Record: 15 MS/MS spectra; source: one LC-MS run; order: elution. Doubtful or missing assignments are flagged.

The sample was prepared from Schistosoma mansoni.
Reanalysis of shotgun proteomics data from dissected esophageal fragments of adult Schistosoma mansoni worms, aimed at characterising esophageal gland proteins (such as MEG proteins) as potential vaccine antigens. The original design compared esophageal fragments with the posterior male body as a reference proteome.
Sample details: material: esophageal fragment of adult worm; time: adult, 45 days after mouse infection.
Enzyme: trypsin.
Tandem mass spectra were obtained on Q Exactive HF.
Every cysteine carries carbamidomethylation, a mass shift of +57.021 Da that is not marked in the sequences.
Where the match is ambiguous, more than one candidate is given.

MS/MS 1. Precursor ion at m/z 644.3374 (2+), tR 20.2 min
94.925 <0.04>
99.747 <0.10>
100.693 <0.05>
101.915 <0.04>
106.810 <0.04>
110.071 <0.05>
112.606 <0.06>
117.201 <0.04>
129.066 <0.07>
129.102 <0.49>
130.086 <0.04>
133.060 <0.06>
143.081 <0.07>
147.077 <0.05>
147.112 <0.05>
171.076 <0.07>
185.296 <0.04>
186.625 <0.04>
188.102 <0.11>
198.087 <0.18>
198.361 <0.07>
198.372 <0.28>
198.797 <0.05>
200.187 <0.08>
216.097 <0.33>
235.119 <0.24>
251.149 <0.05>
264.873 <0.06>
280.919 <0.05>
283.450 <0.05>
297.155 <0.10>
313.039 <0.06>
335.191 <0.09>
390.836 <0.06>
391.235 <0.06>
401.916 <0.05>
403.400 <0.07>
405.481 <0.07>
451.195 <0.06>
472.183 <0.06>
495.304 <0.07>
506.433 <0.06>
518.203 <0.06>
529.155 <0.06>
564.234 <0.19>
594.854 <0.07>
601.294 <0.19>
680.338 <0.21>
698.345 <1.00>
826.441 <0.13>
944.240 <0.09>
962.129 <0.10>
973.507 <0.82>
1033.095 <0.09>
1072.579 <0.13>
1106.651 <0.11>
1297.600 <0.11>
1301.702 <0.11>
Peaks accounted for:
- 147.112: y1
- 335.191: y3
- 601.294: y5
- 698.345: y6
- 826.441: y7
- 973.507: y8
- 1072.579: y9
- 216.097: b2
- 129.102: y1-H2O
- 130.086: y1-NH3
- 680.338: y6-H2O
- 198.087: b2-H2O
- 297.155: b3-H2O
- 188.102: a2
- 235.119: internal PH
- 451.195: internal PHES
- 110.071: imm. H
Match: NTVFKPHESTK (99%)
Theoretical neutral mass: 1286.6619 Da
Bond coverage: 7 of 10
Source protein: Ig domain-containing protein (C4Q5U5)
Precursor neutral mass: 1286.660 Da
Order not fixed by the main ion series: N1-T2, H7-E8, S9-T10

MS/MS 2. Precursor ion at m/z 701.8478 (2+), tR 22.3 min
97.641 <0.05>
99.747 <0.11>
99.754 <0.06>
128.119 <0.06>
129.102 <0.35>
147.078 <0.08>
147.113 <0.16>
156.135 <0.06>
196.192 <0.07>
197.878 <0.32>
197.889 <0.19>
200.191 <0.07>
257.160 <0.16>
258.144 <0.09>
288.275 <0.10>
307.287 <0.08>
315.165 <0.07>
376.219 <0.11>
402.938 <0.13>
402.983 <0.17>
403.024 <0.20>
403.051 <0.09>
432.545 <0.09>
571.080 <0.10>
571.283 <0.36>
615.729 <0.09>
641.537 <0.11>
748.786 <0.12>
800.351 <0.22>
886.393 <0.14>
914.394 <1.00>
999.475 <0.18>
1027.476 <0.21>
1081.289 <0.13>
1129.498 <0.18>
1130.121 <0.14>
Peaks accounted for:
- 147.113: y1
- 376.219: y3
- 571.283: b5
- 800.351: b7
- 914.394: b8
- 1027.476: b9
- 129.102: y1-H2O
- 257.160: y2-H2O
- 258.144: y2-NH3
- 886.393: a8
Match: ALRDDNDNITQK (90%)
Theoretical neutral mass: 1401.6848 Da
Bond coverage: 5 of 11
Source protein: Myb-like protein AA (A0A3Q0KHX9)
Precursor neutral mass: 1401.681 Da
Order not fixed by the main ion series: A1-D5, N6-D7, T10-Q11

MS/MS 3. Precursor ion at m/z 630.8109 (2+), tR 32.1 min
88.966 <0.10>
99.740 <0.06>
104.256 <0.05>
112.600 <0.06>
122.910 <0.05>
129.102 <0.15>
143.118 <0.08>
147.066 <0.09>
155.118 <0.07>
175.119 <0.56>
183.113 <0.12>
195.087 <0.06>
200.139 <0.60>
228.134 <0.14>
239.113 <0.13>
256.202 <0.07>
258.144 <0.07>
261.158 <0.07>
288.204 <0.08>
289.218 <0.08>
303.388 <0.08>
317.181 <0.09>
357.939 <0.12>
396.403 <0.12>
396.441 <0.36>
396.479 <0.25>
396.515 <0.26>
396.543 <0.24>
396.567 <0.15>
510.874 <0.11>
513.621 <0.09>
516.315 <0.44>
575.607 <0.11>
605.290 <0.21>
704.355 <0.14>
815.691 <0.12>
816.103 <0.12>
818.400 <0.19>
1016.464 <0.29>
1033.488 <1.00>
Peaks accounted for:
- 175.119: y1
- 605.290: y5
- 704.355: y6
- 818.400: y7
- 1033.488: y9
- 228.134: b2
- 1016.464: y9-NH3
- 200.139: a2
Match: NLNTNVSEVDR (99%)
Theoretical neutral mass: 1259.6106 Da
Bond coverage: 5 of 10
Precursor neutral mass: 1259.607 Da
Order not fixed by the main ion series: N1-L2, N3-T4, S7-D10

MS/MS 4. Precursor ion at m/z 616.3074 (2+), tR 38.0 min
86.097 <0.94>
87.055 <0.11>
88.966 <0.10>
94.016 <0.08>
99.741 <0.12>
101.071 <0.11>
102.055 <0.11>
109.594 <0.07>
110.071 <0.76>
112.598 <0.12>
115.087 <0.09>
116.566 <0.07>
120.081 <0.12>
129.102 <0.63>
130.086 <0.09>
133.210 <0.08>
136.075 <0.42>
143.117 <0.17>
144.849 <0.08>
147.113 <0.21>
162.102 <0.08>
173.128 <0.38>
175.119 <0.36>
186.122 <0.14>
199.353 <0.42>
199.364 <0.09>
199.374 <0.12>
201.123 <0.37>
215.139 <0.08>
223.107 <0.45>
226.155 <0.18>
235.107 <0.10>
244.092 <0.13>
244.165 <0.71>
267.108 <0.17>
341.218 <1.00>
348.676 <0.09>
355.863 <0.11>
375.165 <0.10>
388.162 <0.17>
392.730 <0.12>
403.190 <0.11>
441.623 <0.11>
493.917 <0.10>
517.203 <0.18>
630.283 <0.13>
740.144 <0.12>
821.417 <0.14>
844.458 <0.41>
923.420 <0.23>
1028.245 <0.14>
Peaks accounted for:
- 147.113: y1
- 244.165: y2
- 341.218: y3
- 844.458: y7
- 388.162: b3
- 517.203: b4
- 630.283: b5
- 129.102: y1-H2O
- 130.086: y1-NH3
- 226.155: y2-H2O
- 223.107: a2
- 267.108: internal HE
- 86.097: imm. L/I
- 87.055: imm. N
- 102.055: imm. E
- 110.071: imm. H
- 120.081: imm. F
- 136.075: imm. Y
Match: SYHELFNPPK (99%)
Theoretical neutral mass: 1230.6033 Da
Bond coverage: 6 of 9
Source protein: Adenylate kinase 2 (Smp_061940, A0A3Q0KGQ7)
Precursor neutral mass: 1230.600 Da
Order not fixed by the main ion series: S1-H3, F6-N7

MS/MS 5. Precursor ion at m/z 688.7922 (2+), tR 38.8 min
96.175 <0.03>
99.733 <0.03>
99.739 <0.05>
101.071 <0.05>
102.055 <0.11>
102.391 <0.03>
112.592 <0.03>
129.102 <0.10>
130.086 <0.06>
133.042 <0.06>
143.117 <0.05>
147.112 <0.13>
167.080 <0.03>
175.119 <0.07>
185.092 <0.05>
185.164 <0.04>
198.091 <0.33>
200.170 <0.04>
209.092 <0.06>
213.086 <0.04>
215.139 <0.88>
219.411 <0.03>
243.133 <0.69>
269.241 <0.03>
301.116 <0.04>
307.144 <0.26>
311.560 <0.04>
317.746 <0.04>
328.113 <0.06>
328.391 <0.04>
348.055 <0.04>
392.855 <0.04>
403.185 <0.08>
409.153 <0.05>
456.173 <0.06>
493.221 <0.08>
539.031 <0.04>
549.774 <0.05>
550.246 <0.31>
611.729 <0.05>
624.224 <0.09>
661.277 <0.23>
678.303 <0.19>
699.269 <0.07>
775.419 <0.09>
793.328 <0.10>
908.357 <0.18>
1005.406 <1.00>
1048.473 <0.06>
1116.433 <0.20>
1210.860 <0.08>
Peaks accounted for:
- 147.112: y1
- 307.144: y2
- 493.221: y3
- 550.246: y4
- 678.303: y5
- 793.328: y6
- 908.357: y7
- 1005.406: y8
- 243.133: b2
- 129.102: y1-H2O
- 130.086: y1-NH3
- 661.277: y5-NH3
- 1116.433: y9-H2O
- 215.139: a2
- 185.092: internal PD-CO
- 213.086: internal PD
- 301.116: internal DQG
- 328.113: internal PDD
- 456.173: internal PDDQ
- 699.269: internal PDDQGW
- 101.071: imm. Q
- 102.055: imm. E
- 133.042: imm. C(cam)
Match: LEEPDDQGWCK (99%)
Theoretical neutral mass: 1375.5714 Da
Bond coverage: 9 of 10
Source protein: Putative membrane traffic protein (G4V9S3)
Precursor neutral mass: 1375.570 Da
Order not fixed by the main ion series: L1-E2

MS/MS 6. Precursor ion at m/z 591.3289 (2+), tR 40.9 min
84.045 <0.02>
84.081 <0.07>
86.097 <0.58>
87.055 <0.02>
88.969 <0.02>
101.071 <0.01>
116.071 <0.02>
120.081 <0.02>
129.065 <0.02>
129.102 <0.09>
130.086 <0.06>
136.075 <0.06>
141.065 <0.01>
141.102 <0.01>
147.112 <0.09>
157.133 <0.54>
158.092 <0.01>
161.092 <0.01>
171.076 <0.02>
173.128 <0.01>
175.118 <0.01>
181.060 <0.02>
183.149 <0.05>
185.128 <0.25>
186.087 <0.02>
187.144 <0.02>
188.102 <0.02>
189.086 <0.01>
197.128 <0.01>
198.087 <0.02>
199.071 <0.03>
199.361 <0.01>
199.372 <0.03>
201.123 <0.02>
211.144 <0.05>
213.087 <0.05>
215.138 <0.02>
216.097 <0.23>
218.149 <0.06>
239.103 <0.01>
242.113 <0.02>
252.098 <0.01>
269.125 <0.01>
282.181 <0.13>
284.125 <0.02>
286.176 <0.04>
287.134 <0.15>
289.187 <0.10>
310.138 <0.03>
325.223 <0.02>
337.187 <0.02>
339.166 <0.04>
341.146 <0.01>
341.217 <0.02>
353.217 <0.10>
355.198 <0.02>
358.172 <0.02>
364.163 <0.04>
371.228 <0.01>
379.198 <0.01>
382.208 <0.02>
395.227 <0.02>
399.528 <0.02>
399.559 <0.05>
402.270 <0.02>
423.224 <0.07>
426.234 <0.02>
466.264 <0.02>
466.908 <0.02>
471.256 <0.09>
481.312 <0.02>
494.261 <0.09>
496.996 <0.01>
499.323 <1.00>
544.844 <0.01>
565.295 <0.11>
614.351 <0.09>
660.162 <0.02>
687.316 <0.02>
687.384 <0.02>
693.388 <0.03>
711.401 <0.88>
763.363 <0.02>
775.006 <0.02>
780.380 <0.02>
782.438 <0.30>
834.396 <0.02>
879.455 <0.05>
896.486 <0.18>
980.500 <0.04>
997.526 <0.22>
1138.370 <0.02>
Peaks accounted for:
- 147.112: y1
- 218.149: y2
- 289.187: y3
- 402.270: y4
- 499.323: y5
- 614.351: y6
- 711.401: y7
- 782.438: y8
- 896.486: y9
- 997.526: y10
- 185.128: b2
- 286.176: b3
- 471.256: b5
- 780.380: b8
- 129.102: y1-H2O
- 130.086: y1-NH3
- 201.123: y2-NH3
- 693.388: y7-H2O
- 879.455: y9-NH3
- 980.500: y10-NH3
- 382.208: b4-H2O
- 763.363: b8-NH3
- 157.133: a2
- 158.092: internal NA-CO
- 183.149: internal PL-CO
- 186.087: internal NA
- 187.144: internal IT-CO
- 188.102: internal TN-CO
- 197.128: internal IT-H2O
- 198.087: internal TN-H2O
- 211.144: internal PL
- 213.087: internal PD
- 215.138: internal IT
- 216.097: internal TN
- 269.125: internal TNA-H2O
- 282.181: internal PLA
- 284.125: internal APD
- 287.134: internal TNA
- 310.138: internal PDP
- 353.217: internal PLAA
- 423.224: internal PDPL
- 494.261: internal PDPLA
- 565.295: internal PDPLAA
- 84.081: imm. K-NH3
- 86.097: imm. L/I
- 87.055: imm. N
Match: AITNAPDPLAAK (99%)
Theoretical neutral mass: 1180.6452 Da
Bond coverage: 10 of 11
Precursor neutral mass: 1180.643 Da
Order not fixed by the main ion series: A1-I2

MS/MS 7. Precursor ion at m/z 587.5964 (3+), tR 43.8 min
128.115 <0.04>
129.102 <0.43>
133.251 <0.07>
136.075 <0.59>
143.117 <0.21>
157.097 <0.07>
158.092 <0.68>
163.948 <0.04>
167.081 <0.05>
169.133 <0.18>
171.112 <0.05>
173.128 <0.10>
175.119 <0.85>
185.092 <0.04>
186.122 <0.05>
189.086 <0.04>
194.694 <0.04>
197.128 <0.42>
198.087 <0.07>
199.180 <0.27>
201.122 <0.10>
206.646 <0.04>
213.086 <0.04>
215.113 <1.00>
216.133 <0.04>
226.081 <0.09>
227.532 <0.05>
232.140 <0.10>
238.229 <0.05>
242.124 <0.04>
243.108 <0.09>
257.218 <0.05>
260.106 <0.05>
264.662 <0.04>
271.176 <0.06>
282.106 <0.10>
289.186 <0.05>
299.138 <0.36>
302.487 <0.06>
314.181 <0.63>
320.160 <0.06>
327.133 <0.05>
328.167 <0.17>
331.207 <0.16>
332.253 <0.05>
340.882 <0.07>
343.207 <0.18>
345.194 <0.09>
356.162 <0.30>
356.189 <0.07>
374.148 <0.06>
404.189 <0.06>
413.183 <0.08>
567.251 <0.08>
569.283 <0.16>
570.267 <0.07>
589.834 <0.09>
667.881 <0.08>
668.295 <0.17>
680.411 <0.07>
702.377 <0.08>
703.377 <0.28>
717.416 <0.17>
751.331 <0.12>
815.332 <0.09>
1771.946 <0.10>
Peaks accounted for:
- 175.119: y1
- 404.189: y3
- 567.251: y4
- 668.295: y5
- 815.332: y6
- 158.092: y1-NH3
- 751.331: y6-CH4SO
- 199.180: a2
- 136.075: imm. Y
Match: IIDPSEQYM[Oxidation]TYNDR (90%)
Theoretical neutral mass: 1759.7723 Da
Bond coverage: 5 of 13
Source protein: Putative four and A half lim domains (A0A3Q0KCF3)
Precursor neutral mass: 1759.767 Da
Order not fixed by the main ion series: I1-Y8, N12-D13

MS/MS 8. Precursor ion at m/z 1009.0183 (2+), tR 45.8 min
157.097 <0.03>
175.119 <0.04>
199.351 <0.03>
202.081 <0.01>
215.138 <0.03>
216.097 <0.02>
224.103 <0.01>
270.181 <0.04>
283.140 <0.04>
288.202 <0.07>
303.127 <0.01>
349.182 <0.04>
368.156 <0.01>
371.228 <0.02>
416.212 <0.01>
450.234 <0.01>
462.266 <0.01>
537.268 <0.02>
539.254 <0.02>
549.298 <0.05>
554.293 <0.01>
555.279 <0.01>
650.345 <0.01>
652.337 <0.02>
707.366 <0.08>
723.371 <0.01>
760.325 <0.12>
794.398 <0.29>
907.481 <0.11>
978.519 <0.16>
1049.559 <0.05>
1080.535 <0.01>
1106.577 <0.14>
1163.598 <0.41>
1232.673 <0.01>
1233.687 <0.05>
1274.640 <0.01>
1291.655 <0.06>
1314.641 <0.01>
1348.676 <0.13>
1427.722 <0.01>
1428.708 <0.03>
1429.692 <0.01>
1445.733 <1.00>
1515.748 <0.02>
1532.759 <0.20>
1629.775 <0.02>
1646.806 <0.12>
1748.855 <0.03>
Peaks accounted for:
- 175.119: y1
- 349.182: y3
- 462.266: y4
- 549.298: y5
- 650.345: y6
- 707.366: y7
- 794.398: y8
- 907.481: y9
- 978.519: y10
- 1049.559: y11
- 1106.577: y12
- 1163.598: y13
- 1291.655: y14
- 1348.676: y15
- 1445.733: y16
- 723.371: y16^2
- 1532.759: y17
- 1646.806: y18
- 157.097: b2
- 270.181: b3
- 371.228: b4
- 1274.640: y14-NH3
- 1427.722: y16-H2O
- 1428.708: y16-NH3
- 1515.748: y17-NH3
- 1629.775: y18-NH3
- 554.293: b6-H2O
- 555.279: b6-NH3
- 202.081: internal NS
- 215.138: internal LT
- 216.097: internal TN
- 283.140: internal PGQ
- 303.127: internal TNS
- 416.212: internal LTNS
Match: GVLTNSPGQGGAAISGTSLSSR (99%)
Theoretical neutral mass: 2016.0236 Da
Bond coverage: 19 of 21
Source protein: Histone H2A (G4VN61)
Precursor neutral mass: 2016.022 Da
Order not fixed by the main ion series: G1-V2

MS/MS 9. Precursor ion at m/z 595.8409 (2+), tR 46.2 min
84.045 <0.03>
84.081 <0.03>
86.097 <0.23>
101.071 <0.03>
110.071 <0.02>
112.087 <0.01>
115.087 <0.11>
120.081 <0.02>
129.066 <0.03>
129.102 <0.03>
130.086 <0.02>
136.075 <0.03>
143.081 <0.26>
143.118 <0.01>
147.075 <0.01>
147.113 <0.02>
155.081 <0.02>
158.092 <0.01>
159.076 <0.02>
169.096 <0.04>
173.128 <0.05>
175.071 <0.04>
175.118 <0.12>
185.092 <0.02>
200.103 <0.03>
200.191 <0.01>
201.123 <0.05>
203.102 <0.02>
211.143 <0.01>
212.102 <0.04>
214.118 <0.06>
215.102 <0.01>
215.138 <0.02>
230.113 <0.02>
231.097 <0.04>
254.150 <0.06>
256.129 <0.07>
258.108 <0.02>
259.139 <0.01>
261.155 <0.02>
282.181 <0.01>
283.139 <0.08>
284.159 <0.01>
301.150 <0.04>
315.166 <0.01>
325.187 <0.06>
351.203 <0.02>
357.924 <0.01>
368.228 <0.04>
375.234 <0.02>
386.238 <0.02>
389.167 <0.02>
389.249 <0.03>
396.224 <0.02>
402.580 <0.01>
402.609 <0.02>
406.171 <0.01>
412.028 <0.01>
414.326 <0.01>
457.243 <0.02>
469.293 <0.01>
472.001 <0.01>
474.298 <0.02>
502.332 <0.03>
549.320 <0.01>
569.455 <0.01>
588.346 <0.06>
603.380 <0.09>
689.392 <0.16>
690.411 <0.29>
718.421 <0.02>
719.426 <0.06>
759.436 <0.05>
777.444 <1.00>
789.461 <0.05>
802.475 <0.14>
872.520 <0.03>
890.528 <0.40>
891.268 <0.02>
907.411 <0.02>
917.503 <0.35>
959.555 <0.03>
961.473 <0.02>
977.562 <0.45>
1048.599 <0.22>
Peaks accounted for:
- 175.118: y1
- 389.249: y3
- 502.332: y4
- 603.380: y5
- 690.411: y6
- 777.444: y7
- 890.528: y8
- 977.562: y9
- 1048.599: y10
- 143.081: b2
- 214.118: b3
- 301.150: b4
- 158.092: y1-NH3
- 259.139: y2-NH3
- 759.436: y7-H2O
- 872.520: y8-H2O
- 959.555: y9-H2O
- 283.139: b4-H2O
- 396.224: b5-H2O
- 115.087: a2
- 159.076: internal AS
- 173.128: internal SL-CO
- 201.123: internal SL
- 212.102: internal AAS-H2O
- 215.138: internal TL
- 230.113: internal AAS
- 86.097: imm. L/I
- 112.087: imm. R-NH3
Match: AAASLSSTLLTR (99%)
Theoretical neutral mass: 1189.6667 Da
Bond coverage: 9 of 11
Precursor neutral mass: 1189.667 Da
Order not fixed by the main ion series: L10-T11
Probably co-isolated: SSVDLTNVSIR, charge 2, m/z 595.82; its peaks: b2 175.071, y3 375.234, b4 389.167, y4 474.298, y5 588.346, y6 689.392, y7 802.475, y8 917.503

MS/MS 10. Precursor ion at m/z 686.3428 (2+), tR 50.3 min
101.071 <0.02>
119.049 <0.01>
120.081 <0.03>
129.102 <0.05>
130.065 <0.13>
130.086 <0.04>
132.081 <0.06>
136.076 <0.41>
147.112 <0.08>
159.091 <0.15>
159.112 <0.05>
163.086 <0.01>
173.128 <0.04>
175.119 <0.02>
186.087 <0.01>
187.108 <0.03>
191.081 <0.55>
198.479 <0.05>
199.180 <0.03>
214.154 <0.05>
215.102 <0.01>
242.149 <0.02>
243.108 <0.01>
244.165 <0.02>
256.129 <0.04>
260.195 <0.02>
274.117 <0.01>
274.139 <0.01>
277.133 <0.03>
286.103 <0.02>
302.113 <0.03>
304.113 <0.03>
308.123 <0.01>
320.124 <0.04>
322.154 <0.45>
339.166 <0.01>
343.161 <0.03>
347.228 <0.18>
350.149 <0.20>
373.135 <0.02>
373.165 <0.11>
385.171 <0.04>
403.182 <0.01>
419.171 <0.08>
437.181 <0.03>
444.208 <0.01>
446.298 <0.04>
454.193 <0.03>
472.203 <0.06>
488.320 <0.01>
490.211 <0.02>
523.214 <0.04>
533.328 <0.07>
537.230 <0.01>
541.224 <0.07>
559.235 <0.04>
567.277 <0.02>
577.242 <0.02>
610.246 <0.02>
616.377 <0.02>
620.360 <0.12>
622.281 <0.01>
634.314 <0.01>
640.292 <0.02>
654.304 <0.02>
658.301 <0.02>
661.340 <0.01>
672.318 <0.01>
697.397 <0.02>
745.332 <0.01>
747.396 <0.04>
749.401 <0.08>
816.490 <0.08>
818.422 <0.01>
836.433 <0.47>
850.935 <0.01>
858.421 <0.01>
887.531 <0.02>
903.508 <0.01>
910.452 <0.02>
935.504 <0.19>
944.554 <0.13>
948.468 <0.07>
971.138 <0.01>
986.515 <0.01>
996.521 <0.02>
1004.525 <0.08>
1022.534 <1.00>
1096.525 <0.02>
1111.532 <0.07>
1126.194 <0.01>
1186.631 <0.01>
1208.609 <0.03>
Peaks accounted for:
- 147.112: y1
- 260.195: y2
- 347.228: y3
- 446.298: y4
- 533.328: y5
- 620.360: y6
- 749.401: y7
- 836.433: y8
- 935.504: y9
- 1022.534: y10
- 1208.609: y11
- 350.149: b2
- 437.181: b3
- 129.102: y1-H2O
- 130.086: y1-NH3
- 818.422: y8-H2O
- 1004.525: y10-H2O
- 419.171: b3-H2O
- 322.154: a2
- 159.112: internal SV-CO
- 187.108: internal SV
- 256.129: internal SVS-H2O
- 274.117: internal WS
- 274.139: internal SVS
- 286.103: internal SES-H2O
- 304.113: internal SES
- 403.182: internal SVSE
- 136.076: imm. Y
- 159.091: imm. W
Match: YWSVSESSVSIK (99%)
Theoretical neutral mass: 1370.6718 Da
Bond coverage: 11 of 11
Source protein: Ac45-VOA1_TM domain-containing protein (A0A5K4F373)
Precursor neutral mass: 1370.671 Da
Order not fixed by the main ion series: none

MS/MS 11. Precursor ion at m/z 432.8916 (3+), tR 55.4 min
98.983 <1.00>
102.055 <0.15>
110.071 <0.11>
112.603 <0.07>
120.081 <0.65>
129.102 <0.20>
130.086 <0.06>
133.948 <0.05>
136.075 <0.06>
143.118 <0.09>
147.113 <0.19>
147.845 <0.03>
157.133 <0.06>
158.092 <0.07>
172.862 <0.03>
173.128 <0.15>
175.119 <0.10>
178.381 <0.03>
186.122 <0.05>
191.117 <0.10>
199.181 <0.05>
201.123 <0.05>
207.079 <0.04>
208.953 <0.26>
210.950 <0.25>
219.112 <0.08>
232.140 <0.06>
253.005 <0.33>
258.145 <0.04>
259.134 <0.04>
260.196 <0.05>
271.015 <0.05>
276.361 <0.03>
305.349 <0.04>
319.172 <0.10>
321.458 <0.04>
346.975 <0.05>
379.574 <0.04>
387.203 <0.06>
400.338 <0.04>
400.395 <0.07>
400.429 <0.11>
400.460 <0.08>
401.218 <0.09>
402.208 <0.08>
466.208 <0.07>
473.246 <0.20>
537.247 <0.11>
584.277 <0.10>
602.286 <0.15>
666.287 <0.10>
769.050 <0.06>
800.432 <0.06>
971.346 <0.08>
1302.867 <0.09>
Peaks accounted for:
- 175.119: y1
- 232.140: y2
- 319.172: y3
- 466.208: y4
- 537.247: y5
- 666.287: y6
- 219.112: b2
- 158.092: y1-NH3
- 402.208: y4-CH4SO
- 473.246: y5-CH4SO
- 602.286: y6-CH4SO
- 387.203: b4-H2O
- 191.117: a2
- 258.145: internal AVS
- 102.055: imm. E
- 120.081: imm. F
Match: FAVSLLEAM[Oxidation]SGR (99%)
Theoretical neutral mass: 1295.6544 Da
Bond coverage: 7 of 11
Source protein: Malate dehydrogenase (G4VBJ0)
Precursor neutral mass: 1295.653 Da
Order not fixed by the main ion series: F1-A2, V3-L6

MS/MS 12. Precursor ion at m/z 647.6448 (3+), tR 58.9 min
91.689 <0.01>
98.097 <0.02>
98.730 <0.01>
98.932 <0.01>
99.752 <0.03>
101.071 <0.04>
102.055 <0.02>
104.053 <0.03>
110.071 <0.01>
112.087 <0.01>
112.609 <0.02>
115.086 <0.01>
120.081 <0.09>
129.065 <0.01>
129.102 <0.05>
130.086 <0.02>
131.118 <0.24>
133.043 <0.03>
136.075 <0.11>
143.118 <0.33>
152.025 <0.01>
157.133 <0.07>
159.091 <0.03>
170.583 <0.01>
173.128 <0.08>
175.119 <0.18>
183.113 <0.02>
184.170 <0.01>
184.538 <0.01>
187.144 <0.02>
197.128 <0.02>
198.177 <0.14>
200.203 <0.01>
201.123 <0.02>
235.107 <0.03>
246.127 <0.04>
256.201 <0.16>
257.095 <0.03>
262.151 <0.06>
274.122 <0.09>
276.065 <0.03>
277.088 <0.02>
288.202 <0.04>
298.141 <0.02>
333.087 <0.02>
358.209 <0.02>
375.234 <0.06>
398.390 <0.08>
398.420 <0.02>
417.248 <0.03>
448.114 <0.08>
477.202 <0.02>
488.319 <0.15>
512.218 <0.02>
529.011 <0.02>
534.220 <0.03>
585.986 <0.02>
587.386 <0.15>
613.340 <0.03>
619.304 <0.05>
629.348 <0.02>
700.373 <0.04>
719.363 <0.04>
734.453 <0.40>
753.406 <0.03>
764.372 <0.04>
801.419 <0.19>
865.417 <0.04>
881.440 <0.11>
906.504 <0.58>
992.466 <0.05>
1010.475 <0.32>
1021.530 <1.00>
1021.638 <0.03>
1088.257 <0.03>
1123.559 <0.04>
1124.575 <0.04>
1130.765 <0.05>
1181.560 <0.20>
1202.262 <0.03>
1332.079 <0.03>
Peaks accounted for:
- 175.119: y1
- 764.372: y7
- 865.417: y8
- 201.123: b2
- 477.202: b4
- 613.340: y6-CH4SO
- 700.373: y7-CH4SO
- 801.419: y8-CH4SO
- 183.113: b2-H2O
- 173.128: a2
- 101.071: imm. Q
- 102.055: imm. E
- 104.053: imm. M
- 112.087: imm. R-NH3
Match: TVEM[Oxidation]LQNMITSGM[Oxidation]NIAR (75%); TVEMLQNM[Oxidation]ITSGM[Oxidation]NIAR (10%)
Source protein: Pyruvate kinase (A0A3Q0KH21)
Precursor neutral mass: 1939.913 Da
Probably co-isolated: LCDGDFVILSR, charge 2, m/z 647.83; its peaks: y2 262.151, b2 274.122, y3 375.234, y4 488.319, y5 587.386, y6 734.453, y8 906.504, y9 1021.530, y10 1181.560

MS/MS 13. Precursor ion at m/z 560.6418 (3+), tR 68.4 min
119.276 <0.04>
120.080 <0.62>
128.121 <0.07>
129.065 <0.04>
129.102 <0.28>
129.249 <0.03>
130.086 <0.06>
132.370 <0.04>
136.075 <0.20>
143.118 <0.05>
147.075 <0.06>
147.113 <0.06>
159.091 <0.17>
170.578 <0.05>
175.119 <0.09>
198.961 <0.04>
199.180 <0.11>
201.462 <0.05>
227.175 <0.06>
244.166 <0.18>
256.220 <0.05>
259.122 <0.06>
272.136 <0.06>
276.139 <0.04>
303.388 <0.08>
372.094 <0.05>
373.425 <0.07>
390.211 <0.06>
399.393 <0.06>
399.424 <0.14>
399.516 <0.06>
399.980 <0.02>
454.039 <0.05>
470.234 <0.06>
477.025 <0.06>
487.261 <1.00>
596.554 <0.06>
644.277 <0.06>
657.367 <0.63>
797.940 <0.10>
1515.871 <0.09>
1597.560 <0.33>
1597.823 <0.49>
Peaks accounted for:
- 175.119: y1
- 390.211: y3
- 487.261: y4
- 657.367: y6
- 227.175: b2
- 272.136: y2-NH3
- 470.234: y4-NH3
- 199.180: a2
- 120.080: imm. F
- 136.075: imm. Y
Match: LLYTSANFLGIPTNR (90%)
Theoretical neutral mass: 1678.9043 Da
Bond coverage: 5 of 14
Source protein: Arginase (Q6WVP6)
Precursor neutral mass: 1678.904 Da
Order not fixed by the main ion series: Y3-L9, G10-I11, T13-N14

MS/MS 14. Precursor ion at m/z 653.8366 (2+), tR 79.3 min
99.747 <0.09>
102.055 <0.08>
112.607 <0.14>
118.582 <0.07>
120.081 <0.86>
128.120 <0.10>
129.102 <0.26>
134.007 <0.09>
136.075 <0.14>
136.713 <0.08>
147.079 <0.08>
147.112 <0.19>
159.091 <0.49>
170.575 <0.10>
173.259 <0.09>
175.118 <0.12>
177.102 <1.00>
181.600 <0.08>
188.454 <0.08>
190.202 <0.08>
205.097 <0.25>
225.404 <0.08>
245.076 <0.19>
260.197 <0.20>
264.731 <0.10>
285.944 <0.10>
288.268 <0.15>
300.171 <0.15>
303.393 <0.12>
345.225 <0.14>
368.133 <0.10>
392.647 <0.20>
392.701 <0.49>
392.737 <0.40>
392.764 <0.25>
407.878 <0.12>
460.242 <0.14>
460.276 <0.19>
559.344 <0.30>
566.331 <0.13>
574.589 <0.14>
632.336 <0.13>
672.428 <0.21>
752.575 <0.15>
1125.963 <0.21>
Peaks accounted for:
- 147.112: y1
- 260.197: y2
- 460.276: y4
- 559.344: y5
- 672.428: y6
- 205.097: b2
- 129.102: y1-H2O
- 177.102: a2
- 245.076: internal ED
- 300.171: internal WL
- 102.055: imm. E
- 120.081: imm. F
- 159.091: imm. W
Match: GFEDWLVAEIK (99%)
Theoretical neutral mass: 1305.6605 Da
Bond coverage: 6 of 10
Source protein: Putative alpha-actinin (A0A3Q0KE94)
Precursor neutral mass: 1305.659 Da
Order not fixed by the main ion series: G1-F2, E3-W5, A8-E9

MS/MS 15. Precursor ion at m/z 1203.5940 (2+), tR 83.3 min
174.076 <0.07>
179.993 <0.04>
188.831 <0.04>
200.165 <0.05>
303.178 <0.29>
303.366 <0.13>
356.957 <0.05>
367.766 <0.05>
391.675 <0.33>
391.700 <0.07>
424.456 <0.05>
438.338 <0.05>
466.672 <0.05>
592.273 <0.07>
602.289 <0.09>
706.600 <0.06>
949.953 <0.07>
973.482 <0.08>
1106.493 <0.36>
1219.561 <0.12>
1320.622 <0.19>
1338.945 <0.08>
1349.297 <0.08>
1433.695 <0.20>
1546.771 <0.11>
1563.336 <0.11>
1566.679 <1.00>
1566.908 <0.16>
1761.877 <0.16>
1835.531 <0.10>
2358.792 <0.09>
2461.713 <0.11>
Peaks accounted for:
- 303.178: y2
- 602.289: y5
- 1106.493: y10
- 1219.561: y11
- 1320.622: y12
- 1433.695: y13
- 1546.771: y14
- 1761.877: y16
- 973.482: b9
Match: DVTESISQLLTICTSGVSPDQR (90%)
Theoretical neutral mass: 2405.1744 Da
Bond coverage: 8 of 21
Precursor neutral mass: 2405.173 Da
Order not fixed by the main ion series: D1-I6, S7-Q8, C13-V17, S18-D20, Q21-R22